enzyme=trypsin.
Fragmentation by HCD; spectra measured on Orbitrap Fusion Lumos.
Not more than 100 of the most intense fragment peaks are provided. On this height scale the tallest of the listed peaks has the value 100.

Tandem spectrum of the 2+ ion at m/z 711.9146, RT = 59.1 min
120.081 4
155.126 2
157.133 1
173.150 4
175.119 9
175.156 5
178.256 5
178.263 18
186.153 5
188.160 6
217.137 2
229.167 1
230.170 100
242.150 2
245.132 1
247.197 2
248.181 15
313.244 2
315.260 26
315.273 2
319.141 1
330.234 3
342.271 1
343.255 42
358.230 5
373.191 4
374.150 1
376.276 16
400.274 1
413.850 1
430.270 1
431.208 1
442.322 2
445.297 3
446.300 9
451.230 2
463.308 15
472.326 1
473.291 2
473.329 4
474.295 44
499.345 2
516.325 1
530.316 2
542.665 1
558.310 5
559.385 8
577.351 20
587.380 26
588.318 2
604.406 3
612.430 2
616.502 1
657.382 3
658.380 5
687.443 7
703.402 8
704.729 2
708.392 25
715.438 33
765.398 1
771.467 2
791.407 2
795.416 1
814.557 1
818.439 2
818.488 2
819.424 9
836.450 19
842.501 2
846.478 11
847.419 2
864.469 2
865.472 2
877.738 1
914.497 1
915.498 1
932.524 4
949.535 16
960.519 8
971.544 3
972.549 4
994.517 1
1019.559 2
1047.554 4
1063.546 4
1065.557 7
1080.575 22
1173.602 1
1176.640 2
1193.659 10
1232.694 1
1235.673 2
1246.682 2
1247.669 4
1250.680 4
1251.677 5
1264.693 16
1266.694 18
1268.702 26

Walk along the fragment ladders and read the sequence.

With a charge of 2+, the precursor at m/z 711.9146 amounts to 1421.815 Da as a neutral molecule.

Reading the y ions from the C-terminus, with water plus a proton (19.018) as the start:
y1 376.276: +357.258 = K(+229.16)
y2 463.308: +87.032 = S
y3 577.351: +114.043 = N
y4 708.392: +131.041 = M
y5 836.450: +128.058 = Q
y6 949.535: +113.085 = L/I
y7 1080.575: +131.040 = M
MH+ - last y ion: 342.25 = L/I with the terminal +229.16

b-ion series, N-terminus onward, starting at 1.007 (a proton):
b1 343.255: +342.248 = L/I with the terminal +229.16
b2 474.295: +131.040 = M
b3 587.380: +113.085 = L/I
b4 715.438: +128.058 = Q
b5 846.478: +131.040 = M
b6 960.519: +114.041 = N
b7 1047.554: +87.035 = S
Taking water and the last b ion from MH+ leaves 357.26 = K(+229.16)

Matched to [TMT6plex]-LMLQMNSK[TMT6plex], 1421.814 Da calc. Note that the steps do not separate L from I.

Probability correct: 99%
Explained peaks: ML-28 internal (217.137); tag ion (230.170); LQ internal (242.150); ML internal (245.132); a1 (315.260); b1 (343.255); MLQ internal (373.191); QMN internal (374.150); y1 (376.276); y2-18 (445.297); a2 (446.300); y2 (463.308); b2 (474.295); a3 (559.385); y3 (577.351); b3 (587.380); a4 (687.443); prec-17(2+) (703.402); y4 (708.392); b4 (715.438); y5-18 (818.439); a5 (818.488); y5-17 (819.424); y5 (836.450); b5 (846.478); a6 (932.524); y6 (949.535); b6 (960.519); a7 (1019.559); b7 (1047.554); y7-17 (1063.546); y7 (1080.575)